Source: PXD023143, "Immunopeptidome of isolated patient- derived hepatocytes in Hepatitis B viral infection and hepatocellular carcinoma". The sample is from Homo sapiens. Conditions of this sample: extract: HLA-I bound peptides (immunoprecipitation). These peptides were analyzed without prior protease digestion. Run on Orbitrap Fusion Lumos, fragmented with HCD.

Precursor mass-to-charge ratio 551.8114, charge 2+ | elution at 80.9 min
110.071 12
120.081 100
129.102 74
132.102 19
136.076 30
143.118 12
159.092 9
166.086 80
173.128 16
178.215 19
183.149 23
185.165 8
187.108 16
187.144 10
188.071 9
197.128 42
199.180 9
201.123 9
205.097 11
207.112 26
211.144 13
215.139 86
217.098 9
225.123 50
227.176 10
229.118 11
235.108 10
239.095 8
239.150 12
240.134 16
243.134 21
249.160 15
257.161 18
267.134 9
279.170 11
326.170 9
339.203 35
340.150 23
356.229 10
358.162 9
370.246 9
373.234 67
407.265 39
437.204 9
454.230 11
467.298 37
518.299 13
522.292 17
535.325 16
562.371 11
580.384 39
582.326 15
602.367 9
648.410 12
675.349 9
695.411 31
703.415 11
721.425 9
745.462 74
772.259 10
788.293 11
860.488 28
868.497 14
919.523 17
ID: ELDPIQKLF
Certainty: 99%
Mods: none
Chemical formula: C52H83N11O15
Bonds covered: 7 of 8
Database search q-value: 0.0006
Source protein: ATP synthase peripheral stalk subunit F6, mitochondrial (ATP5PF, P18859)
Residues: 35-43
Taxon: Homo sapiens
Stretches of unproven order: E1-L2
Fragment ions: y1 (166.086), y2 (279.170), y3 (407.265), y4 (535.325), y5 (648.410), y6 (745.462), y6(2+) (373.234), y7 (860.488), b2 (243.134), b3 (358.162), y4-NH3 (518.299), b2-H2O (225.123), b3-H2O (340.150), b4-H2O (437.204), b8-H2O (919.523), a2 (215.139), PI-CO internal (183.149), LD-CO internal (201.123), PI internal (211.144), LD internal (229.118), QK internal (257.161), LDP internal (326.170), PIQ internal (339.203), IQK internal (370.246), DPIQ internal (454.230), PIQK internal (467.298), PIQKL internal (580.384), Imm-F (120.081)